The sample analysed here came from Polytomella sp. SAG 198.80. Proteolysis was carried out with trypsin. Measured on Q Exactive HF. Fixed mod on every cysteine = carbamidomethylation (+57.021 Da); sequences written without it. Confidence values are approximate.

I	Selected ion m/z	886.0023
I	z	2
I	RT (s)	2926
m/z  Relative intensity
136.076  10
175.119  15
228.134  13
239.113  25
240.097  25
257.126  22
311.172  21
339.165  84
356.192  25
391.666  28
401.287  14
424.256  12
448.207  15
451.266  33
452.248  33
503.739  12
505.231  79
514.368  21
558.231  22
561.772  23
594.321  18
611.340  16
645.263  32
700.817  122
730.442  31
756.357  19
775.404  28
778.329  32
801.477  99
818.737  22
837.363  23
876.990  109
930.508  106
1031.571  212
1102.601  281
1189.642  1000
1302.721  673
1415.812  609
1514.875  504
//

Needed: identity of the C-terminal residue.
The residue is arginine (R).

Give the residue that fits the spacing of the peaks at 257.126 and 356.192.
That is a gap of 99.066, so it matches valine (V) (residue mass 99.068).

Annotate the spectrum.
175.119	y1 +R
401.287	y3 +IL
514.368	y4 +I
730.442	y6 +SE
801.477	y7 +A
930.508	y8 +E
1031.571	y9 +T
1102.601	y10 +A
1189.642	y11 +S
1302.721	y12 +L
1415.812	y13 +L
1514.875	y14 +V
257.126	b2 +QQ
356.192	b3 +V
239.113	b2-H2O
240.097	b2-NH3
339.165	b3-NH3
451.266	b4-H2O
452.248	b4-NH3
876.990	prec-H2O²⁺
228.134	internal QV

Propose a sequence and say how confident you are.
QQVLLSATEASEIILR
Est. probability: 0.99

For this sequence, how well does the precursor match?
Referenced to the computed m/z of 886.0016, the error is +0.8 ppm.

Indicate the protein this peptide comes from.
CCT-beta (PPAR00522_LOCUS9450, A0A7S0UYV1, Polytomella parva), residues 502 to 517.

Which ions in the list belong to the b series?
b2 and b3.